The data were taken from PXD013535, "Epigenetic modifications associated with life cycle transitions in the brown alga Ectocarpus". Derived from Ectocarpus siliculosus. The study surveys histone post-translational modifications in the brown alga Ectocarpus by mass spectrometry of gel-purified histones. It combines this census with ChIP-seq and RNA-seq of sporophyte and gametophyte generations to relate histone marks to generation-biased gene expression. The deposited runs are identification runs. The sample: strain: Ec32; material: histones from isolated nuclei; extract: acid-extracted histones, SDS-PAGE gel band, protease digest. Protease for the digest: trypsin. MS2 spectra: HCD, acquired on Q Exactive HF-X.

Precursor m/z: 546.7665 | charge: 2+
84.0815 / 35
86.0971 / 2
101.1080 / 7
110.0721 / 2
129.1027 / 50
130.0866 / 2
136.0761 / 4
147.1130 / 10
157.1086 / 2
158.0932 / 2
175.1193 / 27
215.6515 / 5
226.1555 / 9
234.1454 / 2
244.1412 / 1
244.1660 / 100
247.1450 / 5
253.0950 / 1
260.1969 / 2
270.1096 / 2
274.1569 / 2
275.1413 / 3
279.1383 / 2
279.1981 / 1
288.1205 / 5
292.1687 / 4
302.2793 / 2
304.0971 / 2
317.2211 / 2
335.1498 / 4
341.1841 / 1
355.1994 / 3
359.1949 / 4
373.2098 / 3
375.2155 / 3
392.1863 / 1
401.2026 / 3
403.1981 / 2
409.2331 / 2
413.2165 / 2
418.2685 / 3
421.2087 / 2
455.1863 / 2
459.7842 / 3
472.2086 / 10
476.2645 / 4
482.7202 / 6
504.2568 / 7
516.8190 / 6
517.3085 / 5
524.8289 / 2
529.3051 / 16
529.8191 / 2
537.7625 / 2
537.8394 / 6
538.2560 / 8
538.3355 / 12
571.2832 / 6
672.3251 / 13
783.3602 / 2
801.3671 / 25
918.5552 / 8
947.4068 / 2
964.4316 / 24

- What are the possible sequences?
  KYETVHC(+57.02)R - very high, 99%

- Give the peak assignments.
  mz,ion
84.0815,imm. K-17
101.1080,a1
110.0721,imm. H
136.0761,imm. Y
157.1086,y1-18
158.0932,y1-17
175.1193,y1
274.1569,b2-18
275.1413,b2-17
292.1687,b2
335.1498,y2
392.1863,y6-18^2
403.1981,b3-18
421.2087,b3
455.1863,y3-17
472.2086,y3
482.7202,y7^2
537.7625,precursor-18^2
538.2560,precursor-17^2
571.2832,y4
672.3251,y5
783.3602,y6-18
801.3671,y6
947.4068,y7-17
964.4316,y7

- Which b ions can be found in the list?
  b2 and b3.